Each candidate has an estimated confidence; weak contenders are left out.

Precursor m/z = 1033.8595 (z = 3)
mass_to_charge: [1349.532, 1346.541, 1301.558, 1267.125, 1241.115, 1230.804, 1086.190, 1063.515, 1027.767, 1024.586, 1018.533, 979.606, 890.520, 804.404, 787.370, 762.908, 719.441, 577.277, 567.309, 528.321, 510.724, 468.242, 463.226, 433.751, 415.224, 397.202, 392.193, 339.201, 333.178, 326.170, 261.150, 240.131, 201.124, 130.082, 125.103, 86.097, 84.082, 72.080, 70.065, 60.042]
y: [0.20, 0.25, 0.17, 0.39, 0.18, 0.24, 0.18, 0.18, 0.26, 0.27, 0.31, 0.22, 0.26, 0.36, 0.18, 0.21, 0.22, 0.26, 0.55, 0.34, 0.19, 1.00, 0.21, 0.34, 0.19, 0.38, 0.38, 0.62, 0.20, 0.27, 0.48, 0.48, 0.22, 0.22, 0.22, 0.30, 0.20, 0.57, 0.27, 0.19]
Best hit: [Formyl]-TVPAAVPAIVFLSGGQSEEEATLNLNAMNK [0.40]
Identified fragments: 70.065 = imm P; 72.080 = imm V; 86.097 = imm L/I; 201.124 = a2; 240.131 = PAA internal; 261.150 = y2; 326.170 = b3; 339.201 = VPAA internal; 392.193 = y3; 397.202 = b4; 463.226 = y4; 468.242 = b5; 567.309 = b6; 577.277 = y5; 787.370 = y7-NH3; 804.404 = y7; 1018.533 = y9; 1267.125 = y24²⁺

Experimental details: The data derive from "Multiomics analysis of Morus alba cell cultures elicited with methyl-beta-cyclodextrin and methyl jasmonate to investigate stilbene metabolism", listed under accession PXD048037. The biological material was derived from Morus alba. Recorded for this sample: material: suspension culture cells; extract: total protein, phenol extraction, tryptic digest; treatment: control (unelicited); time: 72 h. Proteolytic enzyme: trypsin. MS2 spectra: CID, acquired on 6550 iFunnel Q-TOF LC/MS.